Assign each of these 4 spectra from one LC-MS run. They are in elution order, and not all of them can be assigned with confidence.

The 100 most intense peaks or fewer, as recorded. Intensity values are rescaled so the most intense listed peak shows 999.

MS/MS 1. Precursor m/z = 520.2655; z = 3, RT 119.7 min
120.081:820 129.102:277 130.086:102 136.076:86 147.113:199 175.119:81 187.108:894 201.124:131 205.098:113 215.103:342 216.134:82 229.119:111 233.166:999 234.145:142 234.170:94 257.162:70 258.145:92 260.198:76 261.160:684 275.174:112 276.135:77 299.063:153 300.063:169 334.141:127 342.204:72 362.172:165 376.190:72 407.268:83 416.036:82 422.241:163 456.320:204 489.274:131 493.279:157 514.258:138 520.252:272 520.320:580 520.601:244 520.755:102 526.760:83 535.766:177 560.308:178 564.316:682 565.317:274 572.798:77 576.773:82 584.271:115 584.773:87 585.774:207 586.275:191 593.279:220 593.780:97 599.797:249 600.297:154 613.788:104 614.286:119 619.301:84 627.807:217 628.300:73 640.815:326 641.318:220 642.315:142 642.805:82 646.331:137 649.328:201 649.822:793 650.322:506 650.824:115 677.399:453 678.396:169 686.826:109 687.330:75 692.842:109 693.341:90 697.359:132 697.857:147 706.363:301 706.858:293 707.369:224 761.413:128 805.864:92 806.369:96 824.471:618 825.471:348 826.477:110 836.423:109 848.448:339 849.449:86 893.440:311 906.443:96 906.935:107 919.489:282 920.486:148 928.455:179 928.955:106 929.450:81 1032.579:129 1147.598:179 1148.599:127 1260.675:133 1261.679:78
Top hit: FLIDLASGGTAAAVSK with a calcium ion in place of two protons (+37.947 Da) (unlocalised) (fairly high)
Ions assigned: 147.113 -> y1, 234.145 -> y2, 761.413 -> y9, 848.448 -> y10, 919.489 -> y11, 1032.579 -> y12, 593.279 -> y13(2+), 649.822 -> y14(2+), 706.363 -> y15(2+), 261.160 -> b2, 129.102 -> y1-H2O, 130.086 -> y1-NH3, 216.134 -> y2-H2O, 584.271 -> y13-H2O(2+), 640.815 -> y14-H2O(2+), 697.359 -> y15-H2O(2+), 697.857 -> y15-NH3(2+), 233.166 -> a2, 514.258 -> p-H2O(3+), 258.145 -> int(AVS), 120.081 -> imm. F, 234.170 -> a2 iso1, 584.773 -> y13-H2O(2+) iso1, 593.780 -> y13(2+) iso1, 641.318 -> y14-H2O(2+) iso1, 650.322 -> y14(2+) iso1, 650.824 -> y14(2+) iso2, 706.858 -> y15(2+) iso1, 849.449 -> y10 iso1, 920.486 -> y11 iso1

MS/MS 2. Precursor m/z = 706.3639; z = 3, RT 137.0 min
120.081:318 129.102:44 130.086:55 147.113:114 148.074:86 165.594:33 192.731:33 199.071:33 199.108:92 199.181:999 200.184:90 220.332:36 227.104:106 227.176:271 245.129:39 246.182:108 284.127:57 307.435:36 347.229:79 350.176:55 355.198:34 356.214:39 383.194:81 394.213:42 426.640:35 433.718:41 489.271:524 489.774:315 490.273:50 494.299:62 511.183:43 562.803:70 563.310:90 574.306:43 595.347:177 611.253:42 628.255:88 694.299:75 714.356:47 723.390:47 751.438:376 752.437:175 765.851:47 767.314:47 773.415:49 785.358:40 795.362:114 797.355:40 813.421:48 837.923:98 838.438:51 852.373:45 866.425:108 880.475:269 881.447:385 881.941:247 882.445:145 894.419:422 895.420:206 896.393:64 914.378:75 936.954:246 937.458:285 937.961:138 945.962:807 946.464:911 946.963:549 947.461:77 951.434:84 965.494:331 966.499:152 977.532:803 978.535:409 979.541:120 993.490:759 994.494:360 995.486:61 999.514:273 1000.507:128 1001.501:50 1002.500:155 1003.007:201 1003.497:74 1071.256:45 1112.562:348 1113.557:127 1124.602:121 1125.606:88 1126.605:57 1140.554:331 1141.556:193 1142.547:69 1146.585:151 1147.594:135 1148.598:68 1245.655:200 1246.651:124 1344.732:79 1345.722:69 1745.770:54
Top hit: LIESNDTVVFPEGVTFTVK and a sodium ion in place of a proton (+21.982 Da), position not fixed by the fragments (fairly high)
Ions assigned: 147.113 -> y1, 246.182 -> y2, 347.229 -> y3, 494.299 -> y4, 595.347 -> y5, 751.438 -> y7, 880.475 -> y8, 977.532 -> y9, 489.271 -> y9(2+), 1124.602 -> y10, 562.803 -> y10(2+), 837.923 -> y15(2+), 881.447 -> y16(2+), 945.962 -> y17(2+), 1002.500 -> y18(2+), 227.176 -> b2, 356.214 -> b3, 694.299 -> b6, 894.419 -> b8, 993.490 -> b9, 1140.554 -> b10, 129.102 -> y1-H2O, 130.086 -> y1-NH3, 936.954 -> y17-H2O(2+), 199.181 -> a2, 866.425 -> a8, 965.494 -> a9, 1112.562 -> a10, 199.108 -> int(PE-CO), 227.104 -> int(PE), 245.129 -> int(FP), 284.127 -> int(PEG), 383.194 -> int(PEGV), 120.081 -> imm. F, 200.184 -> a2 iso1, 489.774 -> y9(2+) iso1, 490.273 -> y9(2+) iso2, 563.310 -> y10(2+) iso1, 752.437 -> y7 iso1, 881.941 -> y16(2+) iso1, 882.445 -> y16(2+) iso2, 895.420 -> b8 iso1, 937.458 -> y17-H2O(2+) iso1, 937.961 -> y17-H2O(2+) iso2, 946.464 -> y17(2+) iso1, 946.963 -> y17(2+) iso2, 947.461 -> y17(2+) iso3, 966.499 -> a9 iso1, 978.535 -> y9 iso1, 979.541 -> y9 iso2, 994.494 -> b9 iso1, 1003.007 -> y18(2+) iso1, 1113.557 -> a10 iso1, 1125.606 -> y10 iso1, 1126.605 -> y10 iso2, 1141.556 -> b10 iso1

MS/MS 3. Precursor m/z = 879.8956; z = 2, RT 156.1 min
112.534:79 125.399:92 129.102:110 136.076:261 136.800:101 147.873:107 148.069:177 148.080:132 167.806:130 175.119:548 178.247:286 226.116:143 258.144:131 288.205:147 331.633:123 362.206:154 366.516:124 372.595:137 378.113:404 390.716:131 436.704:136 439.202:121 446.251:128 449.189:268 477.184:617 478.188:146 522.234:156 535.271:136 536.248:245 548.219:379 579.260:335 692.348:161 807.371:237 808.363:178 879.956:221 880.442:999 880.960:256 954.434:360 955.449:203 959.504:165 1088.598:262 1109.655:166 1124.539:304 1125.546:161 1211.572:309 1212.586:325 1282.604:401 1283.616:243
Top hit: C[Pyro-carbamidomethyl]AYVASGLFDLGC[Carbamidomethyl]SQK (medium)
Ions assigned: 362.206 -> y3, 522.234 -> y4, 579.260 -> y5, 692.348 -> y6, 807.371 -> y7, 954.434 -> y8, 1124.539 -> y10, 1211.572 -> y11, 1282.604 -> y12, 378.113 -> b3, 477.184 -> b4, 548.219 -> b5, 129.102 -> y1-H2O, 258.144 -> y2-NH3, 449.189 -> a4, 136.076 -> imm. Y, 478.188 -> b4 iso1, 1125.546 -> y10 iso1, 1212.586 -> y11 iso1, 1283.616 -> y12 iso1

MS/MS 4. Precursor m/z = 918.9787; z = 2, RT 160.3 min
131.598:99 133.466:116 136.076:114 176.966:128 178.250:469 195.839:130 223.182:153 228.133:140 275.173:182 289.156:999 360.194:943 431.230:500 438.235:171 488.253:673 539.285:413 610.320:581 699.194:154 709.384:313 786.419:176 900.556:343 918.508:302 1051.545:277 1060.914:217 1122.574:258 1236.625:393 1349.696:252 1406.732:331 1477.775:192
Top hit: [Formyl]-FLAAGLNADNLVATYQK (fairly high)
Elemental formula: C83H129N21O26 | Calculated monoisotopic mass: 1835.9418 Da | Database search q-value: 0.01 | Order not fixed by the main ion series: F1-L2, D9-L11, Q16-K17
Ions assigned: 275.173 -> y2, 438.235 -> y3, 539.285 -> y4, 610.320 -> y5, 709.384 -> y6, 1051.545 -> y9, 1122.574 -> y10, 1236.625 -> y11, 1349.696 -> y12, 1406.732 -> y13, 1477.775 -> y14, 289.156 -> b2, 360.194 -> b3, 431.230 -> b4, 488.253 -> b5, 786.419 -> b8, 228.133 -> int(LN), 136.076 -> imm. Y

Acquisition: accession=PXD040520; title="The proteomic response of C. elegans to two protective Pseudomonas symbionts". Sampled organism(s): Caenorhabditis elegans. Conditions of this sample: material: whole body; genotype: wild type; treatment: Escherichia coli OP50 (control); time: 12 h post L4 (young adult); medium: peptone-free medium plates. The proteins were cleaved with trypsin. Instrument: Orbitrap Fusion Lumos (fragmentation by HCD).